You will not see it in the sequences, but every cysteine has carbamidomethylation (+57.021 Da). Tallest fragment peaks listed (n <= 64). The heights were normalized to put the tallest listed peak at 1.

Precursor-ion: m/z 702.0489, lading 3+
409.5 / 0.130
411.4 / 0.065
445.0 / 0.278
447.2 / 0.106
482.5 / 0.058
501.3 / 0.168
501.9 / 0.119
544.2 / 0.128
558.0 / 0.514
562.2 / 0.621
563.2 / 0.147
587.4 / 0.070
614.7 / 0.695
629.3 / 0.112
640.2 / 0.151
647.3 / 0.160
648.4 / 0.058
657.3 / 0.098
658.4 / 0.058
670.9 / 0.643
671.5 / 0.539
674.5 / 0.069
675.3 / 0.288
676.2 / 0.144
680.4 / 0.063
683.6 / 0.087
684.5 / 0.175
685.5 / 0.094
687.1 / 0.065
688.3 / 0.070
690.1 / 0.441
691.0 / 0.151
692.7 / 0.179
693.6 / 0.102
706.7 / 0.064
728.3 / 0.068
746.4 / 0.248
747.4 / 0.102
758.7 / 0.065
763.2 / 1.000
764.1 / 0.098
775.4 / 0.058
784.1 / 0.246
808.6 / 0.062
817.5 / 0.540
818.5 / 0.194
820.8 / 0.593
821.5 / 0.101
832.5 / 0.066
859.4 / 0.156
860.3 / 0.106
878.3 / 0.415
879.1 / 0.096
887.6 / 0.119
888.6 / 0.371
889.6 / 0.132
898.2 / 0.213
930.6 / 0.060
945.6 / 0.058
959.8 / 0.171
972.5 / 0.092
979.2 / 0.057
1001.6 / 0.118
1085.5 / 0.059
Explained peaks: {"y15++": 763.2, "y12++": 614.7, "y13++": 670.9, "y5": 562.2, "y16++": 820.8, "y8": 817.5, "y11++": 558.0, "y17++": 878.3, "y9": 888.6, "b6-H2O": 675.3, "y9++": 445.0, "b7-H2O": 746.4, "y8 isotope": 818.5, "y18++": 959.8, "y10++": 501.3, "b8-H2O": 859.4, "y18+++": 640.2, "y5 isotope": 563.2, "b6-H2O isotope": 676.2, "y9 isotope": 889.6, "y8++": 409.5, "y10": 1001.6, "b4-H2O": 447.2, "b8-H2O isotope": 860.3, "b7-H2O isotope": 747.4, "b9-H2O": 972.5, "b14++": 728.3, "y14++": 706.7, "b10-H2O": 1085.5, "y19-H2O++": 979.2}
What it could be:
1. EGYDDIALILLAPASTASKR (prob. 0.99)
Modified residues: none
Precursor error: +1.8 ppm
Explained intensity: 67%
Bond coverage: 13 of 19
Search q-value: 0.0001
Neutral mass: 2103.125 Da
Order not shown by the fragments: E1-G2, P13-A14, T16-R20

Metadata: Organism of origin: Magallana gigas. Conditions of this sample: material: gill mitochondria; extract: phosphoprotein-enriched mitochondrial proteins. The proteins had been digested by trypsin. Fragment tolerance: 0.5 m/z.